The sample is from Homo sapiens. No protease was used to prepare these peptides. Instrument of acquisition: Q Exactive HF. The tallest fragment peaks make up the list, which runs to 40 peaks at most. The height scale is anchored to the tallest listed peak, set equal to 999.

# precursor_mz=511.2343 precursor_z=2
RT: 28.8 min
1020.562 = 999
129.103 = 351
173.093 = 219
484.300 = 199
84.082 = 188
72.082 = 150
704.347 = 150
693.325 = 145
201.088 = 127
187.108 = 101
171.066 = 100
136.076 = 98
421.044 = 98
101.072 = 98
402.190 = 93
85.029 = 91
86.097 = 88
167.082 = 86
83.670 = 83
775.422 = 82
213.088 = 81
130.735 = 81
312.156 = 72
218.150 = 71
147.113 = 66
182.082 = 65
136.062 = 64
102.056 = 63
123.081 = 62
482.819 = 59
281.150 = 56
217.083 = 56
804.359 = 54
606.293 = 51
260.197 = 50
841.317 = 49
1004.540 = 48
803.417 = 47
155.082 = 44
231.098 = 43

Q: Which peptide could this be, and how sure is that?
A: AEQSCDQKL (0.99)

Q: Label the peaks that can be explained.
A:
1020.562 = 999 n/a
129.103 = 351 n/a
173.093 = 219 a2
484.300 = 199 n/a
84.082 = 188 K-NH3 immonium
72.082 = 150 n/a
704.347 = 150 n/a
693.325 = 145 y6
201.088 = 127 b2
187.108 = 101 n/a
171.066 = 100 n/a
136.076 = 98 n/a
421.044 = 98 n/a
101.072 = 98 Q immonium
402.190 = 93 y7-H2O++
85.029 = 91 n/a
86.097 = 88 L/I immonium
167.082 = 86 n/a
83.670 = 83 n/a
775.422 = 82 n/a
213.088 = 81 n/a
130.735 = 81 n/a
312.156 = 72 n/a
218.150 = 71 n/a
147.113 = 66 n/a
182.082 = 65 n/a
136.062 = 64 n/a
102.056 = 63 E immonium
123.081 = 62 n/a
482.819 = 59 n/a
281.150 = 56 n/a
217.083 = 56 n/a
804.359 = 54 y7-NH3
606.293 = 51 y5
260.197 = 50 y2
841.317 = 49 n/a
1004.540 = 48 n/a
803.417 = 47 n/a
155.082 = 44 n/a
231.098 = 43 n/a

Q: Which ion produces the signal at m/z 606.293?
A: The ion observed at m/z 606.293 is y5. It represents the last 5 residues (CDQKL), charge 1+.

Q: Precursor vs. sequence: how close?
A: By calculation the m/z is 511.2346, which means an error of -0.6 ppm.